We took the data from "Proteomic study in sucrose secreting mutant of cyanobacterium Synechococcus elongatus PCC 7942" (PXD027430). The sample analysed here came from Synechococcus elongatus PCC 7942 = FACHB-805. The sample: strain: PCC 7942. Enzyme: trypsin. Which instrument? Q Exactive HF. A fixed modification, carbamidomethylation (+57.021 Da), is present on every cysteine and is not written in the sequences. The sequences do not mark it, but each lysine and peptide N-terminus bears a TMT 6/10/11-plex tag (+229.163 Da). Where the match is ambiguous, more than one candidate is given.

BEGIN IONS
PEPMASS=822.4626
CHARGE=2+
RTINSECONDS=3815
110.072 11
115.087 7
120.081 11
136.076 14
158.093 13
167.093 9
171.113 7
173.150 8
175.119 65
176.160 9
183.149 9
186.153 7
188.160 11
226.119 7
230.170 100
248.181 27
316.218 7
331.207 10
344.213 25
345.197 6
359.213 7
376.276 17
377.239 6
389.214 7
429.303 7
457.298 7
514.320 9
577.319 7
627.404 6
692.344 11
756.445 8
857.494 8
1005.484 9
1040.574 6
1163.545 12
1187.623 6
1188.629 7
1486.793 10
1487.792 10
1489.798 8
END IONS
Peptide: NLGLETVAVEVDR
Match confidence: almost certain, 99%
Mods: only the fixed ones
Elemental formula: C68[13C]4H123N18[15N]O24
Calculated monoisotopic mass: 1642.9093 Da
Bond coverage: 8 of 12
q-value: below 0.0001
Residues whose order the peaks leave open: V7-E10, V11-D12
Peak labels: y(1)-NH3 at 158.093; y(1) at 175.119; intact tag at 230.170; a(1) at 316.218; b(1) at 344.213; y(3) at 389.214; a(2) at 429.303; b(2) at 457.298; b(3) at 514.320; b(4) at 627.404; b(5) at 756.445; b(6) at 857.494; y(11) at 1187.623; y(11) iso1 at 1188.629